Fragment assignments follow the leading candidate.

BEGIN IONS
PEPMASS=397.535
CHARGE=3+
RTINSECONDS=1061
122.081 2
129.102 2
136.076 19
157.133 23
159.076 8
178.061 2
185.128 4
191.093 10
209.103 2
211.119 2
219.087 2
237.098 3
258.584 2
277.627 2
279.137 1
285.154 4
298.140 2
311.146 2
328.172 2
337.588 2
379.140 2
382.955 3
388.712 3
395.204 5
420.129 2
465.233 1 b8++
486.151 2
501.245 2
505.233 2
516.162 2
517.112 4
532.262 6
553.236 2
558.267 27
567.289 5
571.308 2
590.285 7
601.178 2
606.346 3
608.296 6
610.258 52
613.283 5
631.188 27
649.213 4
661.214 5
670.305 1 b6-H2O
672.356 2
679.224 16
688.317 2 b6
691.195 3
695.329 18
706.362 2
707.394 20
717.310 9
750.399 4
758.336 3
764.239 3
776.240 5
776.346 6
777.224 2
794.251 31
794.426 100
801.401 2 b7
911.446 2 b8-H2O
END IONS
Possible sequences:
  ENVHHAIQATA (40%)

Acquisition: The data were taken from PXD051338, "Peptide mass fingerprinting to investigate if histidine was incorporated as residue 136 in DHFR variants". Species: Escherichia coli. Enzymatic digestion was performed using Asp-N. The data come from Orbitrap Exploris 480.